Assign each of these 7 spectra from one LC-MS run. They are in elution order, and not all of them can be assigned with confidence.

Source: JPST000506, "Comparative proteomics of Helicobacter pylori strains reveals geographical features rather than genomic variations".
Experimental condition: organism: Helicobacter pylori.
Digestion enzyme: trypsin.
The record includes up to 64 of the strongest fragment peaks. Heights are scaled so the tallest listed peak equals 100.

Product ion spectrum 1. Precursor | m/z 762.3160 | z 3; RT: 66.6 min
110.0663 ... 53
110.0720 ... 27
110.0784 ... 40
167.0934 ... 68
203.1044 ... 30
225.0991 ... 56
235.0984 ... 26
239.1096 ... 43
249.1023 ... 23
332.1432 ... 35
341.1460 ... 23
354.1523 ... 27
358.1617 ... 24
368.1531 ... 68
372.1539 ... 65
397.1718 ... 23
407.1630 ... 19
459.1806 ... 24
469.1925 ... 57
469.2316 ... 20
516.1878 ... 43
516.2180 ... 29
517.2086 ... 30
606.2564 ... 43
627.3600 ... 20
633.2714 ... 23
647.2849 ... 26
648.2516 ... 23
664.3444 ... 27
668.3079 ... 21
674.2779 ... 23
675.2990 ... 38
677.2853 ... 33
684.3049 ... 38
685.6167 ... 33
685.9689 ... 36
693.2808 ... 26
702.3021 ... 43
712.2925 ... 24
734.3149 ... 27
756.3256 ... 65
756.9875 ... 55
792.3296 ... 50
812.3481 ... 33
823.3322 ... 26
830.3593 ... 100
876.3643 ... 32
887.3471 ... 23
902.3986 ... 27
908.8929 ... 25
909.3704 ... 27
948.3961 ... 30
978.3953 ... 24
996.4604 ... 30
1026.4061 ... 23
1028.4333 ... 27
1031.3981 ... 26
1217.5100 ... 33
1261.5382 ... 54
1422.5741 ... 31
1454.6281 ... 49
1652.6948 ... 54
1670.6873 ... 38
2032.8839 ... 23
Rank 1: TEHTHSHH(cam)TEEAESVGSHSE
Probability correct: 35%
Competing matches: TEHTHSHHTE(cam)EAESVGSHSE, probability 20%; TEHTHSHHTEE(cam)AESVGSHSE, probability 15%; other, probability 30%
Too few site-determining ions to place the modification firmly.
Matched peaks (first sequence): imm(H) (110.0720); a(2) (203.1044); int(HS) (225.0991); b(3) (368.1531); y(3) (372.1539); y(4) (459.1806); y(10)^2 (516.2180); b(5) (606.2564); y(7)-H2O (684.3049); y(7) (702.3021); prec-H2O^3 (756.3256); b(13)^2 (792.3296); b(7)-H2O (812.3481); b(7) (830.3593); b(15)-H2O^2 (876.3643); y(9) (902.3986); y(16)^2 (908.8929); b(17)-H2O^2 (948.3961); y(12) (1261.5382); b(12) (1454.6281); b(14)-H2O (1652.6948); b(14) (1670.6873); b(18)-H2O (2032.8839)

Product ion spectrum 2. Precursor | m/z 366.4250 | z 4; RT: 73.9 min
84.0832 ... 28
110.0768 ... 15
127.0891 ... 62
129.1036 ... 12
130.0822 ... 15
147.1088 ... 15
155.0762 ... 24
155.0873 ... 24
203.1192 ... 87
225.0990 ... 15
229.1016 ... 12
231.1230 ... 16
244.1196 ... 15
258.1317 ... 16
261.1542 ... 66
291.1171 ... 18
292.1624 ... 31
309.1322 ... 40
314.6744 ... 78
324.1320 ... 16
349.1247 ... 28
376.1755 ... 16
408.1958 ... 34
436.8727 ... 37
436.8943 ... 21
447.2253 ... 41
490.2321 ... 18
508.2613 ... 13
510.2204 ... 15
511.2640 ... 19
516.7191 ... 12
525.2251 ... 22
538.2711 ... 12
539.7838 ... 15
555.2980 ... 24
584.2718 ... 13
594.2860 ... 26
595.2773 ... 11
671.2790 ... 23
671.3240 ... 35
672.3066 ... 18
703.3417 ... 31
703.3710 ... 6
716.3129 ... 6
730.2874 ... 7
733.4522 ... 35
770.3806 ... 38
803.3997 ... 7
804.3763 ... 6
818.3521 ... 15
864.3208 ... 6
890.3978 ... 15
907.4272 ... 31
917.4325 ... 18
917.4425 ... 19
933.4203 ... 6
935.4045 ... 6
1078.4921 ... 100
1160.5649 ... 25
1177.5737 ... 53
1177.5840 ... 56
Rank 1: GPMVGNHVSHAN(deam)NK
Probability correct: 95%
Matched peaks: a(2) (127.0891); a(3) (258.1317); y(2) (261.1542); y(3) (376.1755); int(VGNH) (408.1958); y(12)^3 (436.8727); y(4) (447.2253); y(5) (584.2718); y(6) (671.3240); y(13)^2 (703.3417); y(7) (770.3806); y(8)-NH3 (890.3978); y(8) (907.4272); y(10) (1078.4921); y(11)-NH3 (1160.5649); y(11) (1177.5737)

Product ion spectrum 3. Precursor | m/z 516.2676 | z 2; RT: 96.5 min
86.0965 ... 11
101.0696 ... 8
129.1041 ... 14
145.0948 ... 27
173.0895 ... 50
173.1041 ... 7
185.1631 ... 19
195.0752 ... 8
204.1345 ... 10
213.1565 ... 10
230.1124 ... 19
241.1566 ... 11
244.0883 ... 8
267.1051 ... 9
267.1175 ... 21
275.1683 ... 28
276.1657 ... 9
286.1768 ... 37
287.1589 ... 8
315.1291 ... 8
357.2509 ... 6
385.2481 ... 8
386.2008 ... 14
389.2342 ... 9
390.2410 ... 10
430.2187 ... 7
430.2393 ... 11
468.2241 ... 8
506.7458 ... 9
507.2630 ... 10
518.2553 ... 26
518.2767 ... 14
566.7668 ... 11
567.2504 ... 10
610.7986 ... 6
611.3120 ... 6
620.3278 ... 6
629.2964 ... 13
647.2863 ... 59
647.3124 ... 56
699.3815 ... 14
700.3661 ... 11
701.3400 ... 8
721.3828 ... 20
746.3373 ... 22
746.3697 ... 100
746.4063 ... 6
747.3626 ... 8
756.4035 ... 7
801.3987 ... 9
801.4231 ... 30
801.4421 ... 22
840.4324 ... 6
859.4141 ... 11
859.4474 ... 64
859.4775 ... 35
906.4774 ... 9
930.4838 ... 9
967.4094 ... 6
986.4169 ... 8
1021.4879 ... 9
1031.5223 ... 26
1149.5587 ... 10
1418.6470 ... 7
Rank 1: none found

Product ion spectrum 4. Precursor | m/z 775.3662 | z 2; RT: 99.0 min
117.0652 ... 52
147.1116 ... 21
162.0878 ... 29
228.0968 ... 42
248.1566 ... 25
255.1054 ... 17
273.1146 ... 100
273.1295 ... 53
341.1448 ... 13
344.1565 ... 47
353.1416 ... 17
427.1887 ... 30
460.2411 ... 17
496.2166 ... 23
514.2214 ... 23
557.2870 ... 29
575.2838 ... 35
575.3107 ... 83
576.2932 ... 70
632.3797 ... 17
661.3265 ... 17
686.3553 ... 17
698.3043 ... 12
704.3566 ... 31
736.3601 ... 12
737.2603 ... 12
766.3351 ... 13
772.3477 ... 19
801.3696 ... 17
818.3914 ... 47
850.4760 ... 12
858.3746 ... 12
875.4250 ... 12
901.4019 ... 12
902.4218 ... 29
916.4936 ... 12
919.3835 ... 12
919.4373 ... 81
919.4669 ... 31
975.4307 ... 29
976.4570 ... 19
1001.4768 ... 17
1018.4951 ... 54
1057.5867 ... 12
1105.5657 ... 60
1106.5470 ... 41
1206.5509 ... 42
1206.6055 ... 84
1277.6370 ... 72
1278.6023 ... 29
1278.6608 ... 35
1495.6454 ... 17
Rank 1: (cam)-SQATSVTNEPTETK
Probability correct: 70%
Competing matches: other, probability 30%
Matched peaks: a(1) (117.0652); y(1) (147.1116); y(2) (248.1566); b(2)-H2O (255.1054); b(2) (273.1146); int(NEP) (341.1448); b(3) (344.1565); b(4)-H2O (427.1887); y(4)-H2O (460.2411); b(5)-H2O (514.2214); y(5)-H2O (557.2870); y(5) (575.3107); y(6) (704.3566); y(7)-NH3 (801.3696); y(7) (818.3914); y(8)-NH3 (902.4218); y(8) (919.4373); b(9) (975.4307); y(9)-NH3 (1001.4768); y(9) (1018.4951); y(11) (1206.6055); y(12) (1277.6370)

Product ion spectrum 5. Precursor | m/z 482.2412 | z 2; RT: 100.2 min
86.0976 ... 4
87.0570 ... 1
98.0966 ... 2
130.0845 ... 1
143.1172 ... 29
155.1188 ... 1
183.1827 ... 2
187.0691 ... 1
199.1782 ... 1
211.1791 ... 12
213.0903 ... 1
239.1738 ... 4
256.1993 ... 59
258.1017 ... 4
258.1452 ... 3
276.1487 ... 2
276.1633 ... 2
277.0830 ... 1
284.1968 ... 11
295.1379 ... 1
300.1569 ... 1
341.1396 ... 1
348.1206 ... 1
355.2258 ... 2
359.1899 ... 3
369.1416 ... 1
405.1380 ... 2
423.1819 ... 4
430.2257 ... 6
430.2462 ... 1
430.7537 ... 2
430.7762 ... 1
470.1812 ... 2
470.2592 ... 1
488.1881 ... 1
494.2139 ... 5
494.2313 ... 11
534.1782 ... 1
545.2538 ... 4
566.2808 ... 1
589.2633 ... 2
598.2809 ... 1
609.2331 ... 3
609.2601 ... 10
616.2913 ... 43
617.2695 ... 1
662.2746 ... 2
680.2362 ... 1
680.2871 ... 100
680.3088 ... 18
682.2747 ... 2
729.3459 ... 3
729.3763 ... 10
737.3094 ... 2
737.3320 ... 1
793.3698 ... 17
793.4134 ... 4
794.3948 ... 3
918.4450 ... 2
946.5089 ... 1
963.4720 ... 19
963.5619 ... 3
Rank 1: unidentified

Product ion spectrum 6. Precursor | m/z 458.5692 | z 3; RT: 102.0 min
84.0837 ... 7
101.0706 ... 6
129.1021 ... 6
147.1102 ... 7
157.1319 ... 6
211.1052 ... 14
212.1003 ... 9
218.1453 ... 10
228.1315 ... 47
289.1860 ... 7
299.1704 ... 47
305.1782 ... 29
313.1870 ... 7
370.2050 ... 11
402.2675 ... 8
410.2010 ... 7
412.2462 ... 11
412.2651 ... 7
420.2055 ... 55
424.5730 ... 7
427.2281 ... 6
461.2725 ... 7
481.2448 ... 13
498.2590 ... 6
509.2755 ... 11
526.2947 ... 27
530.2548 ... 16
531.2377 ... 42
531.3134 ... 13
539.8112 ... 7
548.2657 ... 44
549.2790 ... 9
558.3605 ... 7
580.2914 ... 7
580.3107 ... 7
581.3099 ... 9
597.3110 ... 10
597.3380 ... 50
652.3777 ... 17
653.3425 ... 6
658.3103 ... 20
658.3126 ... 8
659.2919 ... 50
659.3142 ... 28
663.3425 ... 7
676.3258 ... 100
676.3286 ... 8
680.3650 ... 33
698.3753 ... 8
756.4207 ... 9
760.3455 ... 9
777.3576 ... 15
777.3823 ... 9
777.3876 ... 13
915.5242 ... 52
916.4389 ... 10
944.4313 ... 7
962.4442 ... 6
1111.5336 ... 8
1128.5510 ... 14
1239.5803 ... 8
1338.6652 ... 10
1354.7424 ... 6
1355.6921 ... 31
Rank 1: VQALNATQQN(deam)SAK
Probability correct: 99%
Matched peaks: imm(Q) (101.0706); y(1)-H2O (129.1021); y(1) (147.1102); b(2)-NH3 (211.1052); y(2) (218.1453); b(2) (228.1315); b(3) (299.1704); y(3) (305.1782); int(QAL) (313.1870); int(ALNA) (370.2050); b(4) (412.2462); y(4) (420.2055); int(QALN) (427.2281); b(5)-NH3 (509.2755); b(5) (526.2947); y(5)-H2O (530.2548); y(5)-NH3 (531.2377); y(5) (548.2657); b(6)-NH3 (580.3107); b(6) (597.3380); y(6)-H2O (658.3126); y(6)-NH3 (659.2919); y(6) (676.3258); b(7)-H2O (680.3650); b(7) (698.3753); y(7)-NH3 (760.3455); y(7) (777.3823); y(9)-H2O (944.4313); y(9) (962.4442); y(11)-H2O (1128.5510)

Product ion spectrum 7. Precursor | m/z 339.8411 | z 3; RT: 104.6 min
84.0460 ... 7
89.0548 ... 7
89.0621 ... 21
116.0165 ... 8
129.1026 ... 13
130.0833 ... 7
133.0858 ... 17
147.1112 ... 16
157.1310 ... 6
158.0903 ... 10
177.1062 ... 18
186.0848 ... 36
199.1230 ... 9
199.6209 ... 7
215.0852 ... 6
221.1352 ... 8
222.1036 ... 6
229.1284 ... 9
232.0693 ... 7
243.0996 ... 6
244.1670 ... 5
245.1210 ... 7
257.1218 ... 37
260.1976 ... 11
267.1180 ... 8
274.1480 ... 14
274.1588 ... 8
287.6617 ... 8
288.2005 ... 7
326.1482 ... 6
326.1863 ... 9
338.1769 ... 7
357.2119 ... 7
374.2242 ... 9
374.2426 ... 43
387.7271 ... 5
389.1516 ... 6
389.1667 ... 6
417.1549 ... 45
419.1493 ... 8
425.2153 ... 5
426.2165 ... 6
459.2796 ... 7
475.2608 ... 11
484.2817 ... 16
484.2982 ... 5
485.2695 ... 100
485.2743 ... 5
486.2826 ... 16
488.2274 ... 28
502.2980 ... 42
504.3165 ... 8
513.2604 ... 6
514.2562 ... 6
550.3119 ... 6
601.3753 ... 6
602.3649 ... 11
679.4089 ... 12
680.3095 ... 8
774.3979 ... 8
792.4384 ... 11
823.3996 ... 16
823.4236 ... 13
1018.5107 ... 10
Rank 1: (cam)-GAAC(cam)VQNLK
Probability correct: 75%
Competing matches: other, probability 25%
Matched peaks: y(1)-H2O (129.1026); y(1) (147.1112); a(2) (158.0903); b(2) (186.0848); a(3) (229.1284); b(3) (257.1218); y(2) (260.1976); y(3)-NH3 (357.2119); y(3) (374.2426); b(4) (417.1549); y(4)-NH3 (485.2695); y(4) (502.2980); y(5) (601.3753)